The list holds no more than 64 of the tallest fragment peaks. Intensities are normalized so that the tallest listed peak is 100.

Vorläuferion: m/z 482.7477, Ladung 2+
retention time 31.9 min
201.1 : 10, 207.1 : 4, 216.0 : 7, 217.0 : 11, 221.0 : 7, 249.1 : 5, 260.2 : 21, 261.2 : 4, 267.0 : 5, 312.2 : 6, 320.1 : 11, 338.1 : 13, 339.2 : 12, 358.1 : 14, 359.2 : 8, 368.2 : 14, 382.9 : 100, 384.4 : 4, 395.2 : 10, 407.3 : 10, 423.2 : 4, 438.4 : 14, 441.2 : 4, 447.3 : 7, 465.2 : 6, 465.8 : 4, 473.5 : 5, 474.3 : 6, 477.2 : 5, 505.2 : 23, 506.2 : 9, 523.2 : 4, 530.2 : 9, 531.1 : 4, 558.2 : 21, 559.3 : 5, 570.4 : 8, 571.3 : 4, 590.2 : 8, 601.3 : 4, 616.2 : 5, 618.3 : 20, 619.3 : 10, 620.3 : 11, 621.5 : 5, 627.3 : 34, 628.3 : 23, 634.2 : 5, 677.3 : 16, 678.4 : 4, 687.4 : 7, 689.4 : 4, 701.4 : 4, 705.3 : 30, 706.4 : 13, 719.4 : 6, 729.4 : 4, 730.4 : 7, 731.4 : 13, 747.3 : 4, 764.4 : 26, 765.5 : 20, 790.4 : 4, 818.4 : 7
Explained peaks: 260.2 (y_2), 407.3 (y_3), 570.4 (y_4), 627.3 (y_5), 764.4 (y_6), 382.9 (y_6²⁺), 201.1 (b_2), 338.1 (b_3), 395.2 (b_4), 558.2 (b_5), 705.3 (b_6), 818.4 (b_7), 747.3 (y_6-NH3), 320.1 (b_3-H2O), 530.2 (a_5), 677.3 (a_6), 790.4 (a_7), 559.3 (b_5 iso1), 706.4 (b_6 iso1)
Assignment: AEHGYFLK
Certainty: 99%
Could also be: n/a
Elemental formula: C46H65N11O12 | Monoisotopic mass: 963.4814 Da | Bond coverage: 6 of 7 | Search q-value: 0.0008 | Protein match: Probable alpha,alpha-trehalose-phosphate synthase [UDP-forming] 7 (TPS7, Q9LMI0) | Protein's organism: Arabidopsis thaliana | Measured neutral mass: 963.481 Da | Termini: one end was not made by the enzyme | Order not shown by the fragments: A1-E2

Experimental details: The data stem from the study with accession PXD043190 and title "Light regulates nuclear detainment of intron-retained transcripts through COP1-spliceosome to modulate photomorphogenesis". The sample was sourced from Arabidopsis thaliana. Protease for the digest: trypsin. Acquired on Orbitrap Fusion with HCD. Low-resolution MS/MS; allow 0.5 m/z on fragment masses.